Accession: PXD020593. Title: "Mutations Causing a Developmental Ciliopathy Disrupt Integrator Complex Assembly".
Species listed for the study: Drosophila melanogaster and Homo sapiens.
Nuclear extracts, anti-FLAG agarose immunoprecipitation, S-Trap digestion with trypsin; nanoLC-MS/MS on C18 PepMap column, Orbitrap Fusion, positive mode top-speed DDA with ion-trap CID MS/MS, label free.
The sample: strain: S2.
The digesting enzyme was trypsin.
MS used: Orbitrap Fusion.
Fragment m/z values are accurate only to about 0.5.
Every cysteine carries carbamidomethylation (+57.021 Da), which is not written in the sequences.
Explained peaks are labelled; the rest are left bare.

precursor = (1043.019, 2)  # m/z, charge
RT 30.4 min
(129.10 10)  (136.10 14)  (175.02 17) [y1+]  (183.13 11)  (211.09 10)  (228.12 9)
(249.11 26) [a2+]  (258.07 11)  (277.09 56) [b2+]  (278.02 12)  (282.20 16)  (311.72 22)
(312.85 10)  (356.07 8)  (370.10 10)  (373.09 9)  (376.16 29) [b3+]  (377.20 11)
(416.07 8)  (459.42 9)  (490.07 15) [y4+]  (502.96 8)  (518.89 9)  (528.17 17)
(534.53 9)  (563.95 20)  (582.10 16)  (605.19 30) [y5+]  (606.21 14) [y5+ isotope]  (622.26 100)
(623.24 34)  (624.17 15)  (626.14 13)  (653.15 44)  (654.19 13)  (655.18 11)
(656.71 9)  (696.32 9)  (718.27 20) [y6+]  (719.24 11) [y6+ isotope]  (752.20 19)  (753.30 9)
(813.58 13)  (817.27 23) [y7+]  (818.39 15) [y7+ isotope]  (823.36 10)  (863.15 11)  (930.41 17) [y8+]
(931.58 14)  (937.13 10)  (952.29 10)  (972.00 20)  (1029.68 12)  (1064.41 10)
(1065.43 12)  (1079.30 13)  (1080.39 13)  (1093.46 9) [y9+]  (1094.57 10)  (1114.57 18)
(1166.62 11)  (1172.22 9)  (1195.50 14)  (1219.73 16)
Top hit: YLVLNQCTYIVLDEADR, 0.99
Mods: only the fixed ones
Calculated monoisotopic mass: 2084.0248 Da
Matched intensity: 27%
Precursor neutral mass: 2084.023 Da
Order not shown by the fragments: Y1-L2, L4-T8, E14-D16